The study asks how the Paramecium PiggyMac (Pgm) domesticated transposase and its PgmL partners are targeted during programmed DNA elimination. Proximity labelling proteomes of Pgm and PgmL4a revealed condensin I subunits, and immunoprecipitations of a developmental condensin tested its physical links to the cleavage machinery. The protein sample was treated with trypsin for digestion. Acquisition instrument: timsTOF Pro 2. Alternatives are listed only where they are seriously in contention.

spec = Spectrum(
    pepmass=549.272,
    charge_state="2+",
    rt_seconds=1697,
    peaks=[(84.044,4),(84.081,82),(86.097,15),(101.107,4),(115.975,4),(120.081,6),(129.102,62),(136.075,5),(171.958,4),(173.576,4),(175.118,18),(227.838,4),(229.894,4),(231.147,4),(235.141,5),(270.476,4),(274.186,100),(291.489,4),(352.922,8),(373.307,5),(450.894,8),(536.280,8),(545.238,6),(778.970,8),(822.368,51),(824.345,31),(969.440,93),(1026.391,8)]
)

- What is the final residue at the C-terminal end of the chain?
  Arginine (R)

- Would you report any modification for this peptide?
  No, none.

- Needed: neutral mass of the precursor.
  1096.529 Da = 2 × (m/z − 1.00728).

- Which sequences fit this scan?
  KFGNDFDVR (confidence 99%)

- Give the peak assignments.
  84.081 = immonium K-NH3, 101.107 = a1, 120.081 = immonium F, 175.118 = y1, 274.186 = y2, 536.280 = y4, 545.238 = b5-NH3, 822.368 = y7, 824.345 = b7, 969.440 = y8

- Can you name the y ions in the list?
  y1, y2, y4, y7 and y8.

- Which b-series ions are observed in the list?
  b7.

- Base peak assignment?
  The peak at m/z 274.186 belongs to y2, i.e. the last 2 residues (VR), charge 1+.